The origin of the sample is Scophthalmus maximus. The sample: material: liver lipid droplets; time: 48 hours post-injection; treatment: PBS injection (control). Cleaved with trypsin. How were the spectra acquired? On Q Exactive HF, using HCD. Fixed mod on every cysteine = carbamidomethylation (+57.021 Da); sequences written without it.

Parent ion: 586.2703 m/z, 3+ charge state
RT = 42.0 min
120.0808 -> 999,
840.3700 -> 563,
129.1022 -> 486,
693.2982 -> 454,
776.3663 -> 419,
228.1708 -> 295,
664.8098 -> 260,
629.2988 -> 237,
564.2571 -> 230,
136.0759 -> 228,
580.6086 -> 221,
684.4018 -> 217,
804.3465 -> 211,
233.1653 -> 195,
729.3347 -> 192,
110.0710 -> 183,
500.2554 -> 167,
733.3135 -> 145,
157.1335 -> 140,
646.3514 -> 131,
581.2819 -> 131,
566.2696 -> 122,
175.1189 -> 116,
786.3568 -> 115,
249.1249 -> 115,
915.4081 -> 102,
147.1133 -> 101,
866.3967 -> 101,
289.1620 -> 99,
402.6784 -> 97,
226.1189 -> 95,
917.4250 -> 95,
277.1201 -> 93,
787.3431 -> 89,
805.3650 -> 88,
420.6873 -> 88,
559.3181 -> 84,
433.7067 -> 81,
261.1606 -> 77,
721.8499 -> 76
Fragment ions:
mz,ion
175.1189,y1 +R
289.1620,y2 +N
564.2571,y4 +QM[Oxidation]
693.2982,y5 +E
840.3700,y6 +F
420.6873,y6^2
261.1606,b2 +LF
733.3135,b7
804.3465,b8 +A
917.4250,b9 +I
500.2554,y4-64
629.2988,y5-64
776.3663,y6-64
233.1653,a2
249.1249,internal-FE-28
277.1201,internal-FE
120.0808,imm(F)
Call: LFDQGGDAIFEQM[Oxidation]NR
Estimated probability: 0.99
Matched intensity: 54%
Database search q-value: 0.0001
Protein's organism: Scophthalmus maximus
Measured neutral mass: 1755.789 Da
Order taken from the database: L1-F2, D3-D7, Q12-M13